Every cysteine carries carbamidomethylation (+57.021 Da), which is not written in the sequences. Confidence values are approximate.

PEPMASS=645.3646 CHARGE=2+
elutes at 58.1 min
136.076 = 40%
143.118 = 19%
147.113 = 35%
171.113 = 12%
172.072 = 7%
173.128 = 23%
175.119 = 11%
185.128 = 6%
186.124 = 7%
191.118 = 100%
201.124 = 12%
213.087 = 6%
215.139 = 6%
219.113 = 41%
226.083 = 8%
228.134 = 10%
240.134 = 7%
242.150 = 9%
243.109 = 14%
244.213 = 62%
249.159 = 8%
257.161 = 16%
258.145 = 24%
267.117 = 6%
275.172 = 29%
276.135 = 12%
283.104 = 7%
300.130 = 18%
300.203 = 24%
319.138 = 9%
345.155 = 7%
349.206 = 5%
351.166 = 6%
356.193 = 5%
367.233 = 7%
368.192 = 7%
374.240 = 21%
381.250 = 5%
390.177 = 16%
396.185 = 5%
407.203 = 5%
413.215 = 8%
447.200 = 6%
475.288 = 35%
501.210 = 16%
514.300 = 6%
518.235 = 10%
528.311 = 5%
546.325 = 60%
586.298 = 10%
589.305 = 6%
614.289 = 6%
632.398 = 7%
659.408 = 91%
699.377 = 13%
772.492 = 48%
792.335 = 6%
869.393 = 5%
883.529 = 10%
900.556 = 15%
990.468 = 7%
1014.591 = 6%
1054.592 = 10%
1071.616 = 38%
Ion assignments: 147.113 is y1; 172.072 is internal GN; 173.128 is internal TV-CO; 185.128 is internal IA; 191.118 is a2; 201.124 is internal TV; 219.113 is b2; 228.134 is internal VQ; 242.150 is internal QI; 243.109 is internal NQ; 257.161 is y2-H2O; 258.145 is y2-NH3; 275.172 is y2; 276.135 is b3; 300.130 is internal GNQ; 319.138 is internal FGN; 356.193 is internal NQI; 374.240 is y3; 390.177 is b4; 413.215 is internal GNQI; 447.200 is internal FGNQ; 475.288 is y4; 501.210 is b5-NH3; 518.235 is b5; 528.311 is y5-H2O; 546.325 is y5; 614.289 is b6-NH3; 659.408 is y6; 772.492 is y7; 883.529 is y8-NH3; 900.556 is y8; 1014.591 is y9; 1054.592 is y10-NH3; 1071.616 is y10
Potential peptides:
* AFGNQIIATVQK, 0.99
Calculated mass: 1288.7139 Da
Intensity explained: 70%
Bond coverage: 10 of 11
Organism: Entamoeba histolytica
Observed mass: 1288.715 Da
Order not shown by the fragments: A1-F2

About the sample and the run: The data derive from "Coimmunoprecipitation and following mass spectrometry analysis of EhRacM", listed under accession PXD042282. The sample material stems from Entamoeba histolytica HM-1:IMSS. Protease: trypsin. The instrument in this experiment was Orbitrap Fusion Lumos.